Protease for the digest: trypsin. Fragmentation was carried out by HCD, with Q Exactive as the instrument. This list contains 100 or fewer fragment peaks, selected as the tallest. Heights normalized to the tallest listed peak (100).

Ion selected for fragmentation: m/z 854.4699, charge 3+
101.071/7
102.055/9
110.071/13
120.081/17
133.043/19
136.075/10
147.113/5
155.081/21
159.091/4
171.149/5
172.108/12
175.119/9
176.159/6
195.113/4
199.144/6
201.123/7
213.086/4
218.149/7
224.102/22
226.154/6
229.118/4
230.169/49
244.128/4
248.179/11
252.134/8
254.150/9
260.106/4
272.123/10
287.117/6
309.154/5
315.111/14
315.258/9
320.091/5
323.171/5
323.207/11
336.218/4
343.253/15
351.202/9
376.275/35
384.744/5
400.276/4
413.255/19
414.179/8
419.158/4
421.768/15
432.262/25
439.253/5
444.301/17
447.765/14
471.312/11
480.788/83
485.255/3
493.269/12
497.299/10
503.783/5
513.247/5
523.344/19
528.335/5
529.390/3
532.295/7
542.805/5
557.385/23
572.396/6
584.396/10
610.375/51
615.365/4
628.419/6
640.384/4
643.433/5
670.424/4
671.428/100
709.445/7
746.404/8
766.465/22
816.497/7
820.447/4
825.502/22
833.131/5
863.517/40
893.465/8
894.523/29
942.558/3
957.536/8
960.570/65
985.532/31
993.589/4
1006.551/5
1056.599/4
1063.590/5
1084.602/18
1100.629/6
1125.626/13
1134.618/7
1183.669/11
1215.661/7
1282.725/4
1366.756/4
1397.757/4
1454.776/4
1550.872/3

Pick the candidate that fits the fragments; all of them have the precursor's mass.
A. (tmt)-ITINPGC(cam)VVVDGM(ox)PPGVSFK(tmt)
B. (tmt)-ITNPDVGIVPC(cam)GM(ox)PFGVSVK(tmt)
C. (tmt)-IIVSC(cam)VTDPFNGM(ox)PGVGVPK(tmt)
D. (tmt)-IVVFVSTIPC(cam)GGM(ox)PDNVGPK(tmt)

A = (tmt)-ITINPGC(cam)VVVDGM(ox)PPGVSFK(tmt). In terms of matched b and y ions, the counts are 20 for A, 3 for B, 3 for C and 2 for D.

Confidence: 0.99
Assigned peaks:
mz,ion
376.28,y1+
523.34,y2+
610.38,y3+
709.45,y4+
766.47,y5+
863.52,y6+
432.26,y6++
960.57,y7+
480.79,y7++
343.25,b1+
444.30,b2+
557.39,b3+
671.43,b4+
825.50,b6+
985.53,b7+
1084.60,b8+
1183.67,b9+
1282.73,b10+
1397.76,b11+
1454.78,b12+
942.56,y7-H2O+
1100.63,y9-CH4SO+
1215.66,y10-CH4SO+
315.26,a1+
529.39,a3+
643.43,a4+
957.54,a7+
1056.60,a8+
833.13,precursor-CH4SO+++
155.08,int. PG
171.15,int. VV-CO
195.11,int. PP
199.14,int. VV
244.13,int. GVS
252.13,int. PPG
254.15,int. PGV
260.11,int. C(cam)V
272.12,int. VDG
315.11,int. PGC(cam)
320.09,int. DGM(ox)
351.20,int. PPGV
414.18,int. PGC(cam)V
419.16,int. VDGM(ox)
513.25,int. PGC(cam)VV
120.08,immonium F
133.04,immonium C(cam)
230.17,whole tag